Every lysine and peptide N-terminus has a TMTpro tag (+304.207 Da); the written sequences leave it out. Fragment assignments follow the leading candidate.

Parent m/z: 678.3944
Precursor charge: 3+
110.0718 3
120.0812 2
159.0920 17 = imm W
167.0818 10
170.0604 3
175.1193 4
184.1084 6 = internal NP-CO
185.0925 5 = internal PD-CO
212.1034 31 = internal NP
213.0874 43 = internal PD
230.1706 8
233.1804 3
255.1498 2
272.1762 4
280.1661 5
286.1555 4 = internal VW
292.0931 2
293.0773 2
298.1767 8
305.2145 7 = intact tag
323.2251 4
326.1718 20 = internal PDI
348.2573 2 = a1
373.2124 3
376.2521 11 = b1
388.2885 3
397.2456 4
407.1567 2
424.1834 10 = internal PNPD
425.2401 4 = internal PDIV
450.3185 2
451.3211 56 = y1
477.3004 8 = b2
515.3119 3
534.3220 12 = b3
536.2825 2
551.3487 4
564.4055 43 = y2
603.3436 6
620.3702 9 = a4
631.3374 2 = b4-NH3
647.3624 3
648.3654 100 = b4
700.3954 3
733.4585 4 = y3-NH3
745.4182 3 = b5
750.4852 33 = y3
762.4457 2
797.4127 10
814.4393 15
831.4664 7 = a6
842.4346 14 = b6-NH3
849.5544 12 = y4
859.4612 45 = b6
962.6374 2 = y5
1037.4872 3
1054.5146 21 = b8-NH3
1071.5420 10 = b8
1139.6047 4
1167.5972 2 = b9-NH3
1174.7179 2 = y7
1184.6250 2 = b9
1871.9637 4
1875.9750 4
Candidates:
- ATGNPNPDIVWLK (prob. 0.99)
Mods: only the fixed ones; Molecular formula: C81[13C]14H151N19[15N]4O25; Bonds covered: 11 of 12; Protein match: Titin (TTN, Q8WZ42); Protein's organism: Homo sapiens

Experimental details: Sample: Homo sapiens. enzyme=trypsin. Instrument | Q Exactive HF-X. The peak lists were processed by MaxQuant, which moves fragments of known charge to their 1+ m/z.